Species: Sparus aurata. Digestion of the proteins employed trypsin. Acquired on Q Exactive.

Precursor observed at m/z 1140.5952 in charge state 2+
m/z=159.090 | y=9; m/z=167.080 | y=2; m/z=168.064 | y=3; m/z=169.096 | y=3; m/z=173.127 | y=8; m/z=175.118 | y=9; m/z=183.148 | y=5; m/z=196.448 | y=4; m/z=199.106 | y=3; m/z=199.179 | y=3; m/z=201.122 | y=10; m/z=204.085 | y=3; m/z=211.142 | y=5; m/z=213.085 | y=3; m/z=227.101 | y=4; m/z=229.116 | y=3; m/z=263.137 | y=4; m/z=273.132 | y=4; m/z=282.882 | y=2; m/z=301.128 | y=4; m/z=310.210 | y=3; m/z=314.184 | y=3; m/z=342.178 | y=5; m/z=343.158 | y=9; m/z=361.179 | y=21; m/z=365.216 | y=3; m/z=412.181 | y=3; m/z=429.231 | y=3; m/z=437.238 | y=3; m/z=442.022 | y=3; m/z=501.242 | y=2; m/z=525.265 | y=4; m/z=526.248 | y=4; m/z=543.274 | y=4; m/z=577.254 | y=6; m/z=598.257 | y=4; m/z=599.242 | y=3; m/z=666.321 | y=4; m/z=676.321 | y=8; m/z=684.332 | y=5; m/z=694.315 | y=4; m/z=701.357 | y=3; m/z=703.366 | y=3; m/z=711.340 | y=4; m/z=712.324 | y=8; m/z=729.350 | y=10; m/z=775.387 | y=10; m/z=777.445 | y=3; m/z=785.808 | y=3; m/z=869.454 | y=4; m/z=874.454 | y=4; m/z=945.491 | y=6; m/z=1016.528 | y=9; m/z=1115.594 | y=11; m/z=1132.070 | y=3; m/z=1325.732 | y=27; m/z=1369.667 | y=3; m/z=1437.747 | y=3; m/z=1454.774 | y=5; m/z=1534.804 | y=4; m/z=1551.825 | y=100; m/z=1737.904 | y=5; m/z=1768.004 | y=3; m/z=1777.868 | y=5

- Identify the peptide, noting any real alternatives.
  SILDNWPEPIVAAVVVTDGER
Confidence: confident

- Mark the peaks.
  m/z 159.090: imm(W)
m/z 173.127: a(2)
m/z 175.118: y(1)
m/z 183.148: internal PI-CO
m/z 199.106: internal PE-CO
m/z 201.122: b(2)
m/z 211.142: internal PI
m/z 227.101: internal PE
m/z 229.116: internal LD
m/z 273.132: internal NW-CO
m/z 301.128: internal NW
m/z 310.210: internal PIV
m/z 343.158: internal LDN
m/z 361.179: y(3)
m/z 429.231: b(4)
m/z 437.238: internal PEPI
m/z 525.265: b(5)-H2O
m/z 526.248: b(5)-NH3
m/z 543.274: b(5)
m/z 577.254: y(5)
m/z 676.321: y(6)
m/z 701.357: a(6)
m/z 711.340: b(6)-H2O
m/z 712.324: b(6)-NH3
m/z 729.350: b(6)
m/z 775.387: y(7)
m/z 869.454: y(16)^2
m/z 874.454: y(8)
m/z 945.491: y(9)
m/z 1016.528: y(10)
m/z 1115.594: y(11)
m/z 1132.070: precursor-NH3^2
m/z 1325.732: y(13)
m/z 1437.747: y(14)-NH3
m/z 1454.774: y(14)
m/z 1534.804: y(15)-NH3
m/z 1551.825: y(15)
m/z 1737.904: y(16)

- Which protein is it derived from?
  Malic enzyme (ME2, A0A671UBY2), residues 148 to 168.

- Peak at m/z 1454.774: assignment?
  m/z 1454.774 is y(14): the last 14 residues (EPIVAAVVVTDGER), charge 1+.

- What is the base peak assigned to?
  The identity of the m/z 1551.825 peak is y(15): the last 15 residues (PEPIVAAVVVTDGER), charge 1+.

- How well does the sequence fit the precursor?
  The calculated m/z is 1140.5972, so the error is -1.7 ppm.